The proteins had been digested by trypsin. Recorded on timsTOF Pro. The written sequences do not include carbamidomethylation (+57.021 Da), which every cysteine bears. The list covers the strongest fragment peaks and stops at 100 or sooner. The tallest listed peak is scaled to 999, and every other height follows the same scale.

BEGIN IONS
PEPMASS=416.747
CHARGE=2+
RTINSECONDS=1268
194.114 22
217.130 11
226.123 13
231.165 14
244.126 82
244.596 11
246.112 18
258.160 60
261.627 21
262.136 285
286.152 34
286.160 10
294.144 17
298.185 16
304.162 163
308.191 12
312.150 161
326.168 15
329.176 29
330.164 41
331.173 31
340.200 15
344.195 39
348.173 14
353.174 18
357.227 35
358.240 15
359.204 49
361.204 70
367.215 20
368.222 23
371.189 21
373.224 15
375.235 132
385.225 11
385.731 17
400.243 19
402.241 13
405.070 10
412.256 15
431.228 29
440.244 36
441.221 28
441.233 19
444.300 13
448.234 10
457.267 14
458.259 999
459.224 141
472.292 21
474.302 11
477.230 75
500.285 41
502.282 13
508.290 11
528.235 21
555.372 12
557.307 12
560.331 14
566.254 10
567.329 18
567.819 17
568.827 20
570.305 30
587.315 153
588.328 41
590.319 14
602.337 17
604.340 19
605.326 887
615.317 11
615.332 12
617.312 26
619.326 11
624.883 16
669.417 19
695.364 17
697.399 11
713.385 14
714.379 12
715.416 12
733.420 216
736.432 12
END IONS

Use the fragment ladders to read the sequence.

Converting the precursor at m/z 416.747 (2+) to neutral mass gives 831.479 Da.

y ladder (C-terminus first), start = water + proton (19.018):
y2 262.136: +243.118 = a gap that could be D + K, or G + W, or R + S
y3 361.204: +99.068 = V
y4 458.259: +97.055 = P
y5 605.326: +147.067 = F
y6 733.420: +128.094 = K
Going from the last y ion to the whole peptide (MH+): 99.07 = V

b fragments, read from the N-terminus, starting with one proton (1.007):
b 375.235: +374.228 = a gap of unknown composition
b 472.292: +97.057 = P
Taking water and the last b ion from MH+ leaves 342.18 = a gap that could be R + W

These singly charged ions give only part of the sequence: VKFPV[243.118].

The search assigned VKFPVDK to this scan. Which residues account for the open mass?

243.118 = DK (calculated 243.122)
The peptide's calculated mass is 831.485 Da.

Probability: 98%
Explained peaks: y2 262.136, y3 361.204, y4 458.259, y5 605.326, y6 733.420, y6 2+ 367.215, b3 375.235, b4 472.292, y2-H2O 244.126, y4-H2O 440.244, y4-NH3 441.233, y5-H2O 587.315, y6-H2O 715.416, b3-H2O 357.227, internal FPV 344.195, internal KFP 373.224, internal FPVD 459.224